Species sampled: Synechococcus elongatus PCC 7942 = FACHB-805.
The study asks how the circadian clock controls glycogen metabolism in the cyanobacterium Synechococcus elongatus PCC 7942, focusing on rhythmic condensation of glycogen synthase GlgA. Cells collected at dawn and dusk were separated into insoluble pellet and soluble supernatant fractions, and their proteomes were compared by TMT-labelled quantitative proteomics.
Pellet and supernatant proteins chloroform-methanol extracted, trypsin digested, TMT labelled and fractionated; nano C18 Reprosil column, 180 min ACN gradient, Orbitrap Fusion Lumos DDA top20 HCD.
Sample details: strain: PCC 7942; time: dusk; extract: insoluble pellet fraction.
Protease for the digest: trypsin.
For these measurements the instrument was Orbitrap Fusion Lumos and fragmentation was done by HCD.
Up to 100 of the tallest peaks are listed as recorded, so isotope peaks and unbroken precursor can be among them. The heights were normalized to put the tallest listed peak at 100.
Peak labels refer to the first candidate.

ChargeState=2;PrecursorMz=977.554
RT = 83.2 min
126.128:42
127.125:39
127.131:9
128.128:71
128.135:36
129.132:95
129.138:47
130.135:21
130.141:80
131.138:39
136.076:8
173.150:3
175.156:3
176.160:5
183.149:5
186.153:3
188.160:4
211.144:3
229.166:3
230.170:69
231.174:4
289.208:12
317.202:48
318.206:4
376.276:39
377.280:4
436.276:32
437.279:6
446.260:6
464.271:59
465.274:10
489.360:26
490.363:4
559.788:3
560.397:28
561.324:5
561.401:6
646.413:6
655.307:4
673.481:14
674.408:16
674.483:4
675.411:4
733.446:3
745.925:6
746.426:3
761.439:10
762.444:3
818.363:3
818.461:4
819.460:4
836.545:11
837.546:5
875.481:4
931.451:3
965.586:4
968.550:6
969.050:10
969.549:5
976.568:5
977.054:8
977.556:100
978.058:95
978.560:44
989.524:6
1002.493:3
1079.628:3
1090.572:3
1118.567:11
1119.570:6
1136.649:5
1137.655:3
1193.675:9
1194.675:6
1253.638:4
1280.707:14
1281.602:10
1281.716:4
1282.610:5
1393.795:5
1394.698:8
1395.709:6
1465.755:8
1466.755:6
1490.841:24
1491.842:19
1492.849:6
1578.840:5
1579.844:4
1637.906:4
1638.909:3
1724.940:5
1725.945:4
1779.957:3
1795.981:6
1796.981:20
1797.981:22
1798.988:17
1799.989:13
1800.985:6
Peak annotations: tag reporter (126.128), tag reporter (127.125), tag reporter (127.131), tag reporter (128.128), tag reporter (128.135), tag reporter (129.132), tag reporter (129.138), tag reporter (130.135), tag reporter (130.141), tag reporter (131.138), Imm-Y (136.076), int PL-CO (183.149), int PL (211.144), tag ion (230.170), tag ion 13C (231.174), a1 (289.208), b1 (317.202), b1 13C (318.206), y1 (376.276), y1 13C (377.280), a2 (436.276), a2 13C (437.279), b2-H2O (446.260), b2 (464.271), b2 13C (465.274), y2 (489.360), y2 13C (490.363), y3 (560.397), b3 (561.324), y3 13C (561.401), a4 (646.413), y4 (673.481), b4 (674.408), y4 13C (674.483), b4 13C (675.411), a5 (733.446), y12^2 (745.925), y12^2 13C (746.426), b5 (761.439), b5 13C (762.444), b6 (818.461), b6 13C (819.460), y5 (836.545), y5 13C (837.546), b7 (875.481), y6 (965.586), p-H2O^2 (968.550), p-NH3^2 (969.050), p-NH3^2 13C (969.549), p^2 (977.556), p^2 13C (978.058), p^2 13C2 (978.560), b8 (989.524), y7 (1079.628), a9 (1090.572), b9 (1118.567), b9 13C (1119.570), y8 (1136.649), y8 13C (1137.655), y9 (1193.675), y9 13C (1194.675), y10 (1280.707), y10 13C (1281.716), y11 (1393.795), b12 (1465.755), b12 13C (1466.755), y12 (1490.841), y12 13C (1491.842), y12 13C2 (1492.849), b13 (1578.840), b13 13C (1579.844), y13 (1637.906), y13 13C (1638.909)
Likeliest peptide: [+229.1629]-SFPLSGGNEYLALK[+229.1629]
Confidence: high, 99%
Calculated monoisotopic mass: 1953.0977 Da
Matched intensity: 89%
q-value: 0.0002
Source protein: Bicarbonate transport ATP-binding protein CmpC (cmpC, Q55107)
Protein positions: 13-26
Species: Synechococcus elongatus
Precursor neutral mass: 1953.093 Da